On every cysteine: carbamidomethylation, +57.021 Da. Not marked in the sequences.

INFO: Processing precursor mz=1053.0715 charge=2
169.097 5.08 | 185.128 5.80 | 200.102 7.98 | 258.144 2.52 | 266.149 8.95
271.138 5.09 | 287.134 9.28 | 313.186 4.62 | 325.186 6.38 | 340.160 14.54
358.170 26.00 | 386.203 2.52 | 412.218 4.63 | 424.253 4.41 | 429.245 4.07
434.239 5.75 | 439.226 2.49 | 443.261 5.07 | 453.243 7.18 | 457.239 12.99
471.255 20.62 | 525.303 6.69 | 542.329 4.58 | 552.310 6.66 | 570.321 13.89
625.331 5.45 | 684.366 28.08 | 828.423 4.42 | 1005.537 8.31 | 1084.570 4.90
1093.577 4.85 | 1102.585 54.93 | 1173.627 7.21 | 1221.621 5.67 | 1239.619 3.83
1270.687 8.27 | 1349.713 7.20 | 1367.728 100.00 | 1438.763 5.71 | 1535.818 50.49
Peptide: VSAQALPAPPAPPGSQTFLQK
Conf.: 0.99
Molecular formula: C96H153N25O28; Calculated monoisotopic mass: 2104.1317 Da; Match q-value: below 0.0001; From protein: WAS/WASL interacting protein family member 3 (WIPF3, A0A1D5RB54); Taxon: Macaca mulatta; Neutral mass: 2104.128 Da; Order not fixed by the main ion series: V1-A3, P13-K21
Assignments: 169.097 b2-18, 185.128 internal AL, 200.102 internal AQ, 258.144 b3, 266.149 internal PAP, 271.138 internal AQA, 287.134 internal SAQ, 313.186 internal QAL, 358.170 internal SAQA, 386.203 b4, 429.245 a5, 434.239 internal PAPPA, 439.226 b5-18, 457.239 b5, 542.329 a6, 552.310 b6-18, 570.321 b6, 684.366 y13(2+), 1005.537 y9, 1084.570 y10-18, 1102.585 y10, 1173.627 y11, 1349.713 y13-18, 1367.728 y13, 1438.763 y14, 1535.818 y15

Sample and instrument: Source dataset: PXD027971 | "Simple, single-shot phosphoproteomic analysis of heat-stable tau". Organisms in this study: Macaca mulatta and Rattus norvegicus. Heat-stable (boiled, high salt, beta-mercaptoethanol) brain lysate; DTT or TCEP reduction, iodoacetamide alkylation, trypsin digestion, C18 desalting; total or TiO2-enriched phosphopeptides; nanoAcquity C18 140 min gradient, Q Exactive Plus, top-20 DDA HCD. Proteins were subjected to digestion with trypsin.